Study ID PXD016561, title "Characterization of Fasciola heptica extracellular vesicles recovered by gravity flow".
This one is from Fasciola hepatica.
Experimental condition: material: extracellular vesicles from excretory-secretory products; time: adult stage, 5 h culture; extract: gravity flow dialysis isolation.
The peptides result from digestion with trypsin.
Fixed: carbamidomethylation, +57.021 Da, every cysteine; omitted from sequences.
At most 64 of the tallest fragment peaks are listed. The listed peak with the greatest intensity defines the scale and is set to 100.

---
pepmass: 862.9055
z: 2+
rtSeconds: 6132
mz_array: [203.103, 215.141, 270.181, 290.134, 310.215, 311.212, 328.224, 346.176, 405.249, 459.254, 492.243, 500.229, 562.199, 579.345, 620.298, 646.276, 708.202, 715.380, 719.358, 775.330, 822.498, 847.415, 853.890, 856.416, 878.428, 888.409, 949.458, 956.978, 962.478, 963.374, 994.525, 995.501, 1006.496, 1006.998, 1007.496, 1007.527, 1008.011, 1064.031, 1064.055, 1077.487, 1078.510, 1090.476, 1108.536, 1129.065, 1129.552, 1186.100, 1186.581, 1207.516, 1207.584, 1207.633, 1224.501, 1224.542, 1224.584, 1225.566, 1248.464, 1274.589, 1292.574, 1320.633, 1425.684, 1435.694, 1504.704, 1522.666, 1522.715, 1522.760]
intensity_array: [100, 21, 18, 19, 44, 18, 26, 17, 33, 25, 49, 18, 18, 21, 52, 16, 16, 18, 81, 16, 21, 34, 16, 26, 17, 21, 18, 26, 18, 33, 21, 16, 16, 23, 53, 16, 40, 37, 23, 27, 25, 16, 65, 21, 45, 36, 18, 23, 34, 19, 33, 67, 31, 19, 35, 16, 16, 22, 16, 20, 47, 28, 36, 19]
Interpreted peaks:
mz,ion
203.103,y2 +PS
290.134,y3 +S
1292.574,y12
270.181,b3 +VGL
715.380,b7
878.428,b8 +Y
1078.510,b10 +AE
1207.584,b11 +E
1320.633,b12 +I
1435.694,b13 +D
1522.715,b14 +S
500.229,y5-H2O
1504.704,b14-H2O
853.890,parent-H2O²⁺
Interpretation: VGLYPANYAEEIDSPS
Posterior probability: 0.99
Formula: C77H113N17O28
Theoretical neutral mass: 1723.7941 Da
Cleavages seen: 9 of 15
Protein match: Adaptor protein pacsin (D915_001138, A0A4E0RQB9)
Protein's organism: Fasciola hepatica
Precursor neutral mass: 1723.796 Da
Order not shown by the fragments: V1-L3, P5-N7, A9-E10, P15-S16